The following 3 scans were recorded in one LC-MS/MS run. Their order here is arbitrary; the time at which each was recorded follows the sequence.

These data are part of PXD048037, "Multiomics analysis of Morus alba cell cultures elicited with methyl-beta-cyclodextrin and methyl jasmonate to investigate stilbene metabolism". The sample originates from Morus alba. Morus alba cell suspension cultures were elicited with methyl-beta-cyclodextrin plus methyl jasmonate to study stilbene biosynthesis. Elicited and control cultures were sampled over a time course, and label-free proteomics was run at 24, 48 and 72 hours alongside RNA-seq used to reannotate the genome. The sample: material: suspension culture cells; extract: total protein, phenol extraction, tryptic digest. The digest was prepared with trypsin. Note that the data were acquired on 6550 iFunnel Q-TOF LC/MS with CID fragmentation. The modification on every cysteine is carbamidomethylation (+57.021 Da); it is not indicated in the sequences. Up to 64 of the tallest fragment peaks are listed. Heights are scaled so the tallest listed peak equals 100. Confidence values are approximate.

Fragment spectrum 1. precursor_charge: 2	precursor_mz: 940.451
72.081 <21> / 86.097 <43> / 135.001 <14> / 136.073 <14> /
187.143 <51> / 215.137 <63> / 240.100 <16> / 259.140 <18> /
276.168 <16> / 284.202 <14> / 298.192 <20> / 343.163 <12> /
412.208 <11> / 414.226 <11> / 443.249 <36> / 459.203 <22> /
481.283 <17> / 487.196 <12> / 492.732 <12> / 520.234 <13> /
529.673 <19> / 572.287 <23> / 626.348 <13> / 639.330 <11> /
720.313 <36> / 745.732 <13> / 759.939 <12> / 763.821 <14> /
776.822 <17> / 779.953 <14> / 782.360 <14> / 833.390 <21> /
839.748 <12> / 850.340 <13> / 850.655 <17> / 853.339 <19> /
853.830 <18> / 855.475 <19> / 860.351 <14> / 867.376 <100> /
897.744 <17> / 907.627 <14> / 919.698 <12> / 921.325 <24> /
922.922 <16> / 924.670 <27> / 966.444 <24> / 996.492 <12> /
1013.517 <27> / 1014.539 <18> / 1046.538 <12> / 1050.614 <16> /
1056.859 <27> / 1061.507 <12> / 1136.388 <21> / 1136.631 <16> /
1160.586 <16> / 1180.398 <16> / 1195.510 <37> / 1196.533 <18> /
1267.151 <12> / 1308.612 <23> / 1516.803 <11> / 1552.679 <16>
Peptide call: TLLDEIDNVFAEDETR
Estimated confidence: 0.99
Assignments: y7 (867.376) | b2 (215.137) | a2 (187.143) | imm(L/I) (86.097) | y10 (1195.510) | y6 (720.313) | b4 (443.249) | b9 (1013.517) | y8 (966.444) | b5 (572.287) | y11 (1308.612) | imm(V) (72.081) | y14^2 (833.390) | y2-NH3 (259.140) | y2 (276.168) | y13 (1552.679) | b10 (1160.586) | y4 (520.234) | b9-NH3 (996.492)
RT (min): 98.9

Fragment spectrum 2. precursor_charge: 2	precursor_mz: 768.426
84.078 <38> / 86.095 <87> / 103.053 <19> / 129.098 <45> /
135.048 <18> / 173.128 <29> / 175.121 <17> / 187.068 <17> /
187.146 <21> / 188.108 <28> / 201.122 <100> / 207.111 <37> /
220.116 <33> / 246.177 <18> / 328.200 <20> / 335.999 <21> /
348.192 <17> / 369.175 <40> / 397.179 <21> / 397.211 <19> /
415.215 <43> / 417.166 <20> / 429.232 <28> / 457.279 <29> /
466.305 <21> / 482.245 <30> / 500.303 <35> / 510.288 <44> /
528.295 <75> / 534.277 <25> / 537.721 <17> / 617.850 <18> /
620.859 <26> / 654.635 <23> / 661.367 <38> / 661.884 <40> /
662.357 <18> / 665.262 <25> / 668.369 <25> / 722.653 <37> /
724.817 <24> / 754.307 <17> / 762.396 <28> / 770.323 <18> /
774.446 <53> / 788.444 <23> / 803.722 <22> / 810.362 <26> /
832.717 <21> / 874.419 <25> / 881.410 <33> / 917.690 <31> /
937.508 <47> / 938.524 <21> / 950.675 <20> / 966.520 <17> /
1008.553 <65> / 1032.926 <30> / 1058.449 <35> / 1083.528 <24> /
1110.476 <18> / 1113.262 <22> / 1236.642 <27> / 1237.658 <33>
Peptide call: SLVDIAYIPFIER
Estimated confidence: 0.99
Assignments: b2 (201.122) | imm(L/I) (86.095) | b5 (528.295) | y8 (1008.553) | y6 (774.446) | y7 (937.508) | b5-H2O (510.288) | b4 (415.215) | y5 (661.367) | a5 (500.303) | a2 (173.128) | b7 (762.396) | y10 (1236.642) | y11^2 (668.369) | b4-H2O (397.211) | y1 (175.121) | internal-IAY (348.192)
RT (min): 105.3

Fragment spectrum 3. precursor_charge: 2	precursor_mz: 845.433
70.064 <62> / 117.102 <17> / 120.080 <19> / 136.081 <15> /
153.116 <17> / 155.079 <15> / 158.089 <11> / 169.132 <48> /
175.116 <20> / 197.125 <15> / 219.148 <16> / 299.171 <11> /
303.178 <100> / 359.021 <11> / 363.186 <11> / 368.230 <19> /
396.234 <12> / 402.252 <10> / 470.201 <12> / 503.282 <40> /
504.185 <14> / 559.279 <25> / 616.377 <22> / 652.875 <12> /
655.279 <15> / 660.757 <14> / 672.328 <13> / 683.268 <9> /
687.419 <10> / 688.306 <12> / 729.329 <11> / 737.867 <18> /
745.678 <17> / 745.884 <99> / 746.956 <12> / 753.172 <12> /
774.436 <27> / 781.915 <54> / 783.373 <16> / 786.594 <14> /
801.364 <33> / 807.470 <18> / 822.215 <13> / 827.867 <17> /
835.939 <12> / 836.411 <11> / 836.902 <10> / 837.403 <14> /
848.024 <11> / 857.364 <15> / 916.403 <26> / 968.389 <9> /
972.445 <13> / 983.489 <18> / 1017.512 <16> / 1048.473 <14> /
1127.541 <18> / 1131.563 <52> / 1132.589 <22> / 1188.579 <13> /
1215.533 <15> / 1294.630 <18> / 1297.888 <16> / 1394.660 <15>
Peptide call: AGAPVYNNESALTVGAR
Estimated confidence: 0.99
Assignments: y3 (303.178) | y14^2 (745.884) | imm(P) (70.064) | y11 (1131.563) | y5 (503.282) | y8 (774.436) | b9 (916.403) | b6 (559.279) | y6 (616.377) | y1 (175.116) | y12 (1294.630) | y10 (1017.512) | prec-NH3^2 isotope (837.403) | y1-NH3 (158.089) | prec-H2O^2 (836.411) | y4 (402.252) | prec-NH3^2 (836.902) | y7 (687.419)
RT (min): 47.4